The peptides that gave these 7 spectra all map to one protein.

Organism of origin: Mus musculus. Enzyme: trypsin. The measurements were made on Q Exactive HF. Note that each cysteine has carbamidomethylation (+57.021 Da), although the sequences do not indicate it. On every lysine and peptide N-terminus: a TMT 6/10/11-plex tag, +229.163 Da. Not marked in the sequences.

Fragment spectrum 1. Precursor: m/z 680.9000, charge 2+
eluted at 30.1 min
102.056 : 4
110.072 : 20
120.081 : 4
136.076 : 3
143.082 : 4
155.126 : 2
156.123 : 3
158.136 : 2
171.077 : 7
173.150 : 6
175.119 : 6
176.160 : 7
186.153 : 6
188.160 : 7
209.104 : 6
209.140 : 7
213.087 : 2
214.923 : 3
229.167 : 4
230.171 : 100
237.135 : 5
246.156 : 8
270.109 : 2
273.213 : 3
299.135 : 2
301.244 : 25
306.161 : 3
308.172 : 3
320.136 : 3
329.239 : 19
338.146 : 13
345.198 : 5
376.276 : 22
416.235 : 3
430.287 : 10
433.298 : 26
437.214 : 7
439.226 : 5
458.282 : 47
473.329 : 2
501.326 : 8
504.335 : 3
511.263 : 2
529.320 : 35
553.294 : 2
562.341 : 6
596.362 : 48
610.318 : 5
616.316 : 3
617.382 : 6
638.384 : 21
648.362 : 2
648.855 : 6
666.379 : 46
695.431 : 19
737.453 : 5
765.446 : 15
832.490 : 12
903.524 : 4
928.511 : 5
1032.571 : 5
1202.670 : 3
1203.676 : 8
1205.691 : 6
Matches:
1) VEAHVYGK - fairly confident
Fragment ions: 102.056 -> imm E, 110.072 -> imm H, 136.076 -> imm Y, 209.104 -> internal-AH, 209.140 -> internal-HV-28, 230.171 -> cleaved tag, 237.135 -> internal-HV, 301.244 -> a1, 308.172 -> internal-AHV, 320.136 -> internal-EAH-18, 329.239 -> b1, 338.146 -> internal-EAH, 376.276 -> y1, 430.287 -> a2, 433.298 -> y2, 437.214 -> internal-EAHV, 458.282 -> b2, 501.326 -> a3, 529.320 -> b3, 596.362 -> y3, 638.384 -> a4, 648.362 -> b4-18, 666.379 -> b4, 695.431 -> y4, 737.453 -> a5, 765.446 -> b5, 832.490 -> y5, 903.524 -> y6, 928.511 -> b6, 1032.571 -> y7

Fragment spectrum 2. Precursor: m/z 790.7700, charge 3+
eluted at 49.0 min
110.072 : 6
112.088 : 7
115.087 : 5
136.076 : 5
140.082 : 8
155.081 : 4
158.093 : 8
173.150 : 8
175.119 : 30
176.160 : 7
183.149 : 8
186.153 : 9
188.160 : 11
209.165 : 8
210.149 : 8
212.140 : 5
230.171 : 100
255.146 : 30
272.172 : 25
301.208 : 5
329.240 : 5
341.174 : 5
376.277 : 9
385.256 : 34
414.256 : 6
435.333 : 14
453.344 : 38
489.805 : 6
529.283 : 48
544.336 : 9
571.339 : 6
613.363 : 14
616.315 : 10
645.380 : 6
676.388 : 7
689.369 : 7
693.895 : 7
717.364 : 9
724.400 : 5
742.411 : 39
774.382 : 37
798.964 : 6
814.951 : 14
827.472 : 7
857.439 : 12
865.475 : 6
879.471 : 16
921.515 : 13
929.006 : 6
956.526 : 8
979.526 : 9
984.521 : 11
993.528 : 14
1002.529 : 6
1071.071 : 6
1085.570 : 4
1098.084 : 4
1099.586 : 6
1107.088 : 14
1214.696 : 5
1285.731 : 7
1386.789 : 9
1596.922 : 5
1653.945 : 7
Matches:
1) PSDSTGPITAKDEVELPR - confident
Fragment ions: 112.088 -> imm R-17, 155.081 -> internal-GP, 158.093 -> y1-17, 175.119 -> y1, 230.171 -> cleaved tag, 255.146 -> y2-17, 272.172 -> y2, 385.256 -> y3, 414.256 -> b2, 529.283 -> b3, 613.363 -> y5, 616.315 -> b4, 645.380 -> internal-TAKD, 689.369 -> a5, 693.895 -> y10(2+), 717.364 -> b5, 724.400 -> y6-18, 742.411 -> y6, 774.382 -> b6, 798.964 -> y12(2+), 814.951 -> b12(2+), 827.472 -> y13(2+), 857.439 -> y7, 879.471 -> b13(2+), 921.515 -> y15(2+), 929.006 -> b14(2+), 956.526 -> a8, 984.521 -> b8, 993.528 -> b15(2+), 1085.570 -> b9, 1214.696 -> y8, 1285.731 -> y9, 1386.789 -> y10, 1596.922 -> y12, 1653.945 -> y13

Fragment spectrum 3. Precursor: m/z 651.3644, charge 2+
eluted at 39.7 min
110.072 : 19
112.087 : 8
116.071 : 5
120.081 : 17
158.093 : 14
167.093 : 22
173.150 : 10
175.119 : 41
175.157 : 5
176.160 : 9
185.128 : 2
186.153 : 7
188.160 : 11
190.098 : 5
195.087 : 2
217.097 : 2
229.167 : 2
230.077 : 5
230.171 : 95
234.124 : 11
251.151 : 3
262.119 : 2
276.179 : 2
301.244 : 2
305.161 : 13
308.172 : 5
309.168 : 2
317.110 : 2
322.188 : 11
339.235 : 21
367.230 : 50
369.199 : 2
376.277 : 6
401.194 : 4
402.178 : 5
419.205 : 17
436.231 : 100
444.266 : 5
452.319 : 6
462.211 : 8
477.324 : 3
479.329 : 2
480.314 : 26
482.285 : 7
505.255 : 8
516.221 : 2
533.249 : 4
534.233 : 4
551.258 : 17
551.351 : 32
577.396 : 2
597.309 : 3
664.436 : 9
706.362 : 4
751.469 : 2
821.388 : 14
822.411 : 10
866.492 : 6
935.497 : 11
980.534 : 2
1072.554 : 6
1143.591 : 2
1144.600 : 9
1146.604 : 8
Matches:
1) HLALSN[Deamidated]NFR - confident
Fragment ions: 110.072 -> imm H, 112.087 -> imm R-17, 120.081 -> imm F, 158.093 -> y1-17, 175.119 -> y1, 185.128 -> internal-LA, 230.077 -> internal-N[Deamidated]N, 230.171 -> cleaved tag, 234.124 -> internal-NF-28, 262.119 -> internal-NF, 305.161 -> y2-17, 317.110 -> internal-SN[Deamidated]N, 322.188 -> y2, 339.235 -> a1, 367.230 -> b1, 419.205 -> y3-17, 436.231 -> y3, 452.319 -> a2, 480.314 -> b2, 533.249 -> y4-18, 534.233 -> y4-17, 551.258 -> y4, 551.351 -> b3, 664.436 -> b4, 751.469 -> b5, 822.411 -> y7, 866.492 -> b6, 935.497 -> y8, 980.534 -> b7

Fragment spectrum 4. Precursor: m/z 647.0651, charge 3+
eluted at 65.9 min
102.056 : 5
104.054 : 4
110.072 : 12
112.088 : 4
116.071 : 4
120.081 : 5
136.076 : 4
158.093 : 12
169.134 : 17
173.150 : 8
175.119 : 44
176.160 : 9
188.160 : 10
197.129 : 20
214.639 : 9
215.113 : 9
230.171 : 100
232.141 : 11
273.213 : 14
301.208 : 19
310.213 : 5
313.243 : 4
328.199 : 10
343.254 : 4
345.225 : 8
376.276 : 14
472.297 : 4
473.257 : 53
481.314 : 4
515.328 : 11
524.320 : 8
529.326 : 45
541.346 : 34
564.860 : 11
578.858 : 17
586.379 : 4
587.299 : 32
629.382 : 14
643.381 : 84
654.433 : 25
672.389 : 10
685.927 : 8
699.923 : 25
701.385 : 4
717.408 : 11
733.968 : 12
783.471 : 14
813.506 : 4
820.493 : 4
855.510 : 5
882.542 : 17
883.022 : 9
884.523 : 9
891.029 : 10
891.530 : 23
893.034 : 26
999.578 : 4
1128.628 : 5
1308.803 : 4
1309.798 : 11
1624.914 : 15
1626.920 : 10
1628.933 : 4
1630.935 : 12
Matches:
1) AGDNIKVEIPVLGR - confident
Fragment ions: 102.056 -> imm E, 112.088 -> imm R-17, 158.093 -> y1-17, 169.134 -> internal-PV-28, 175.119 -> y1, 197.129 -> internal-PV, 215.113 -> y2-17, 230.171 -> cleaved tag, 232.141 -> y2, 273.213 -> a1, 301.208 -> b1, 310.213 -> internal-IPV, 328.199 -> y3-17, 345.225 -> y3, 473.257 -> b3, 524.320 -> y5-17, 529.326 -> b6(2+), 541.346 -> y5, 578.858 -> b7(2+), 586.379 -> internal-KVE, 587.299 -> b4, 643.381 -> b8(2+), 654.433 -> y6, 699.923 -> b9(2+), 733.968 -> y11(2+), 783.471 -> y7, 882.542 -> y8

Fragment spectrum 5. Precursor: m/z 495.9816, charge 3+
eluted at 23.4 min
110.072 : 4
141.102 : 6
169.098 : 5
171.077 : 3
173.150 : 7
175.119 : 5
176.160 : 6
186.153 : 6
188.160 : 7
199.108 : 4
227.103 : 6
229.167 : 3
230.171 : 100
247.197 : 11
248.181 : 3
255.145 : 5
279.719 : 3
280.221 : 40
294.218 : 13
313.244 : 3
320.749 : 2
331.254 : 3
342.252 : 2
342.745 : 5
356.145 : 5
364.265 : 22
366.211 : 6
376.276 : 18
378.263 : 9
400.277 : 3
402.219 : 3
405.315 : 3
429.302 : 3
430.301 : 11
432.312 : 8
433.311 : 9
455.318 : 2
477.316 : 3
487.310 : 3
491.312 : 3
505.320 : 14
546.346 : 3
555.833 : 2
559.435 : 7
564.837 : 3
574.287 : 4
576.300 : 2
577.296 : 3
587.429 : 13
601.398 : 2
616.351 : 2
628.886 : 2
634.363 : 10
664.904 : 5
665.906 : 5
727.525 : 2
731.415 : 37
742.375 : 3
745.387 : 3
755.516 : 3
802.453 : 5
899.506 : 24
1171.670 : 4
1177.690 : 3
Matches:
1) KPAPEEK - confident
Fragment ions: 230.171 -> cleaved tag, 294.218 -> b1(2+), 342.745 -> b2(2+), 356.145 -> internal-PEE, 366.211 -> y4(2+), 376.276 -> y1, 378.263 -> b3(2+), 487.310 -> y2-18, 491.312 -> b5(2+), 505.320 -> y2, 555.833 -> b6(2+), 559.435 -> a1, 587.429 -> b1, 616.351 -> y3-18, 634.363 -> y3, 727.525 -> a3, 731.415 -> y4, 755.516 -> b3, 802.453 -> y5, 899.506 -> y6

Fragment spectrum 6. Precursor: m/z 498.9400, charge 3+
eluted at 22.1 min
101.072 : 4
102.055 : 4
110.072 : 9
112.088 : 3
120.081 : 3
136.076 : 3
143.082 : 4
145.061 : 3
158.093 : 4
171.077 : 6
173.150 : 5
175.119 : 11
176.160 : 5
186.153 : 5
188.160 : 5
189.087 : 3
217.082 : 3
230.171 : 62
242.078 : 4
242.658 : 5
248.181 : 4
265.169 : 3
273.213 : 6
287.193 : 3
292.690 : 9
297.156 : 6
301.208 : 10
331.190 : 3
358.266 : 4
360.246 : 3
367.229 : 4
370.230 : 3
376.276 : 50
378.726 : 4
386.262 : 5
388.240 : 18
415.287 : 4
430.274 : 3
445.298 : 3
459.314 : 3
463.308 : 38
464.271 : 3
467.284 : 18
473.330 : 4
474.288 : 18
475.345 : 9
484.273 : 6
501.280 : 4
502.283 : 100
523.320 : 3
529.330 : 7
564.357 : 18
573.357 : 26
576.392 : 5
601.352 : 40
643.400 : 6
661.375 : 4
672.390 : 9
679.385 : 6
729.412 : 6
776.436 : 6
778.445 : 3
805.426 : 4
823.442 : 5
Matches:
1) ASNVAGSDTSK - fairly confident
Fragment ions: 145.061 -> internal-GS, 171.077 -> internal-TS-18, 189.087 -> internal-TS, 217.082 -> internal-DT, 230.171 -> cleaved tag, 273.213 -> a1, 301.208 -> b1, 331.190 -> y4-18(2+), 358.266 -> y1-18, 360.246 -> a2, 370.230 -> b2-18, 376.276 -> y1, 388.240 -> b2, 445.298 -> y2-18, 463.308 -> y2, 474.288 -> a3, 484.273 -> b3-18, 502.283 -> b3, 564.357 -> y3, 573.357 -> a4, 601.352 -> b4, 661.375 -> y4-18, 672.390 -> b5, 679.385 -> y4, 729.412 -> b6, 805.426 -> y6-18, 823.442 -> y6

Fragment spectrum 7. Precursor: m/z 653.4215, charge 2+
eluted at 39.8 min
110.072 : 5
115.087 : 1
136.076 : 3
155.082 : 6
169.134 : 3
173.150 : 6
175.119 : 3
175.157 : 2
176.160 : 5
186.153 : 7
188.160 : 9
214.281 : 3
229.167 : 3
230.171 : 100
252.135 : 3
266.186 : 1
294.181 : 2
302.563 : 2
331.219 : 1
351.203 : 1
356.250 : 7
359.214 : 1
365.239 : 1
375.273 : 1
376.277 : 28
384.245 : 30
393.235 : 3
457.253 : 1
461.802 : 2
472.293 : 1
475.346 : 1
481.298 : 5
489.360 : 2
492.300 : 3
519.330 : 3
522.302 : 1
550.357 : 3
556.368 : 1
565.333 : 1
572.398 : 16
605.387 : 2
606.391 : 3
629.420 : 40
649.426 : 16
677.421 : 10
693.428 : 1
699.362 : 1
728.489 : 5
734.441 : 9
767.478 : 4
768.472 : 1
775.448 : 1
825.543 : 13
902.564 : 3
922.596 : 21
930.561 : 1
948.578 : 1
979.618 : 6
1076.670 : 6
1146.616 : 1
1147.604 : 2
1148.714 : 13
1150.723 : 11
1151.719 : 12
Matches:
1) PGPPVGPVK - confident
Fragment ions: 155.082 -> internal-GP, 230.171 -> cleaved tag, 252.135 -> internal-GPP, 294.181 -> internal-PPV, 351.203 -> internal-GPPV, 356.250 -> a2, 376.277 -> y1, 384.245 -> b2, 461.802 -> y7(2+), 475.346 -> y2, 481.298 -> b3, 572.398 -> y3, 629.420 -> y4, 649.426 -> a5, 677.421 -> b5, 728.489 -> y5, 734.441 -> b6, 825.543 -> y6, 902.564 -> a8, 922.596 -> y7, 930.561 -> b8, 979.618 -> y8

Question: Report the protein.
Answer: Titin (Ttn, A2ASS6).